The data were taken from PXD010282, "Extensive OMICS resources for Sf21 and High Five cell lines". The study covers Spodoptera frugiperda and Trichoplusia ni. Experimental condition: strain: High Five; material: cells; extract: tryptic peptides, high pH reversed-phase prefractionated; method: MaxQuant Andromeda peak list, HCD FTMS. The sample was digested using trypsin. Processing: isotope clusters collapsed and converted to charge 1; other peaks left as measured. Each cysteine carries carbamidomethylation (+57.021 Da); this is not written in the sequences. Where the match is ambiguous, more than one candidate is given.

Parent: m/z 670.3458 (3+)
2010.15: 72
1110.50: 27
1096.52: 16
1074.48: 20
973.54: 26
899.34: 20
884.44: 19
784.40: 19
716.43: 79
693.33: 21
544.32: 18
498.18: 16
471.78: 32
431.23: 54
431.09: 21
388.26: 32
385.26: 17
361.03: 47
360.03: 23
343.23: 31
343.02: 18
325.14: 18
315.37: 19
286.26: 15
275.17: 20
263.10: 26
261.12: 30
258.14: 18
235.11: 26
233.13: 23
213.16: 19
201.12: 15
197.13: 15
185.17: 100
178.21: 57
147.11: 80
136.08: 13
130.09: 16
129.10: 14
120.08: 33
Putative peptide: FDPYLGITEEQSQLIQK (90%)
Elemental formula: C91H141N21O30; Monoisotopic mass: 2008.0153 Da; Precursor error: +0.1 ppm; Explained intensity: 39%; Protein match: Uncharacterized protein LOC113501132 (LOC113501132, A0A7E5WB78); Organism: Trichoplusia ni
Identified fragments: y1 +K at 147.11, y2 +Q at 275.17, y3 +I at 388.26, y6 +SQL at 716.43, y8 +EQ at 973.54, b2 +FD at 263.10, b6 at 693.33, y1-H2O at 129.10, y1-NH3 at 130.09, y2-NH3 at 258.14, a2 at 235.11, int. PYLG at 431.23, Imm-F at 120.08, Imm-Y at 136.08